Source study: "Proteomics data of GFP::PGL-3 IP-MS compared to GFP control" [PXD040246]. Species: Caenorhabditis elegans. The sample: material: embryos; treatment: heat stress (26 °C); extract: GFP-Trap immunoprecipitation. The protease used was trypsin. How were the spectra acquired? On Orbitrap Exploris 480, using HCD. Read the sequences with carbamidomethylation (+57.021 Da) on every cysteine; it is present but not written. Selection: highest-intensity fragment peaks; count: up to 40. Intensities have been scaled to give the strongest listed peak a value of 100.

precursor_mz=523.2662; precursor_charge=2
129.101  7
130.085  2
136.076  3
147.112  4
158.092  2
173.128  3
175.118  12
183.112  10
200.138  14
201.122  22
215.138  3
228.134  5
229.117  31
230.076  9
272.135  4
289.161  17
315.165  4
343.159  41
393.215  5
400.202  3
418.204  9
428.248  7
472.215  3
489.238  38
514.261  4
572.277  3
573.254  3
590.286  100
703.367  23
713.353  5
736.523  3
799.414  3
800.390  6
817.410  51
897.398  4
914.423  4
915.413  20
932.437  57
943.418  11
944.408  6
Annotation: y1 +R at 175.12; y2 +N at 289.16; y3 +E at 418.20; y4 +A at 489.24; y5 +T at 590.29; y6 +L at 703.37; y7 +N at 817.41; y8 +D at 932.44; b2 +ID at 229.12; b3 +N at 343.16; y1-NH3 at 158.09; y2-NH3 at 272.14; y4-NH3 at 472.22; y5-H2O at 572.28; y5-NH3 at 573.25; y7-NH3 at 800.39; y7-H2O²⁺ at 400.20; y8-H2O at 914.42; y8-NH3 at 915.41; a2 at 201.12; a3 at 315.17; precursor-H2O²⁺ at 514.26; int(NL-CO) at 200.14; int(LT) at 215.14; int(NL) at 228.13; int(DN) at 230.08
Putative peptide: IDNLTAENR
Reliability: high, 99%
Monoisotopic mass: 1044.5200 Da
Matched intensity: 87%
Bonds covered: 8 of 8
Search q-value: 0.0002
Protein match: DUF4476 domain-containing protein (CELE_R148.3, Q8ITY8)
Location: 694-702
Taxon: Caenorhabditis elegans
Order taken from the database: none